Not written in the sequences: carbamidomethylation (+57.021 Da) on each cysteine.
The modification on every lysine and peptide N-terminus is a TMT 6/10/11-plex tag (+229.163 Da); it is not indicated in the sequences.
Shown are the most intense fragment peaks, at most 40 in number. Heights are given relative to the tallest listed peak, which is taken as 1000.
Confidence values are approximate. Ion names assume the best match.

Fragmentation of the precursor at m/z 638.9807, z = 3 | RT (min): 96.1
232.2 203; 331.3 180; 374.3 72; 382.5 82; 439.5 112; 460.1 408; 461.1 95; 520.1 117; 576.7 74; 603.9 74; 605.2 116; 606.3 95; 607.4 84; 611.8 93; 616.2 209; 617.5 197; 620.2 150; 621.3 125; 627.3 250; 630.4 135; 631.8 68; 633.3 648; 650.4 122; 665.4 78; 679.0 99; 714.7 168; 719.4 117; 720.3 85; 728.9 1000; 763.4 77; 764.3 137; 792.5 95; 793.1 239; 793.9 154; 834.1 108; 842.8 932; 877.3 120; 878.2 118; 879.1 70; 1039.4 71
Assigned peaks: y2 232.2, y3 331.3, y7++ or b5++ 382.5, y4 460.1, y4 isotope 461.1, y9++ 520.1, y11++ 611.8, y6 616.2, parent-H2O+++ 633.3, b9++ 650.4, a4 665.4, b10++ 679.0, y13++ or b11-H2O++ 719.4, y7 763.4, b5 764.3, b12++ 793.1, b13++ 842.8, b6 877.3
Call: FTQSALDCM[Oxidation]GVEVGR [99%]
Elemental formula: C77[13C]4H132N21[15N]O27S2; Calculated mass: 1913.9178 Da; Error: +1.3 ppm; Order not fixed by the main ion series: F1-S4, D7-C8, G14-R15

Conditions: Species in the dataset: Homo sapiens and Mus musculus. Sample details: material: hippocampus; tmt channels: Ubqln2 knockout and wild type littermates mixed; method: TMT10-plex SPS-MS3, Orbitrap Fusion; fraction: 8. Digestion enzyme: trypsin. Fragmentation mode: CID. Fragment m/z values are accurate only to about 0.5.